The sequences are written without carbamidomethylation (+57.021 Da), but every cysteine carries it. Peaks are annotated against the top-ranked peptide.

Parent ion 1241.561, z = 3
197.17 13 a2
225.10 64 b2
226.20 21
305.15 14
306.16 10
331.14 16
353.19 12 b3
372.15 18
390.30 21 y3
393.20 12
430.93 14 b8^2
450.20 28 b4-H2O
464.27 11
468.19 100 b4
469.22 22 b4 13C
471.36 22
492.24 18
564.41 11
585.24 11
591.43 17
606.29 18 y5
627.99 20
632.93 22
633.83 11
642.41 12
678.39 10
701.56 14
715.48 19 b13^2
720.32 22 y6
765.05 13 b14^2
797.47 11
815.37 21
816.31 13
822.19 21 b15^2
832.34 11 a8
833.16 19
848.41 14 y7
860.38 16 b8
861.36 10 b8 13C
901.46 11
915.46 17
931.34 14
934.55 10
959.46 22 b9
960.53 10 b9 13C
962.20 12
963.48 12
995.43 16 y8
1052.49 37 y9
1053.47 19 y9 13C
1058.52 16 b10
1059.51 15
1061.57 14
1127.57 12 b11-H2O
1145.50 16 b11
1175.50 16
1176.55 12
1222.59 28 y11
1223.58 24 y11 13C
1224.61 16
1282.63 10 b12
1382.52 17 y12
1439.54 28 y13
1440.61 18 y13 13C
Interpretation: HSQDPGTHVVSHFVNWETPQGCGLGFQNSEQSR, secure, 99%
Calculated monoisotopic mass: 3721.6717 Da | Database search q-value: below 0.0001 | Protein: Nucleolar protein 11 (NOL11, Q9H8H0) | Species: Homo sapiens | Measured neutral mass: 3721.661 Da | Order taken from the database: H1-S2, P5-H8, W16-Q20, G23-L24, S29-E30, Q31-R33

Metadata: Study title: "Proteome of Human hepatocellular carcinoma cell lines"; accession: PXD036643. Sample: Homo sapiens. Cleaved with trypsin. Spectra from Q Exactive HF, fragmentation method HCD. Fragment tolerance: 0.5 m/z.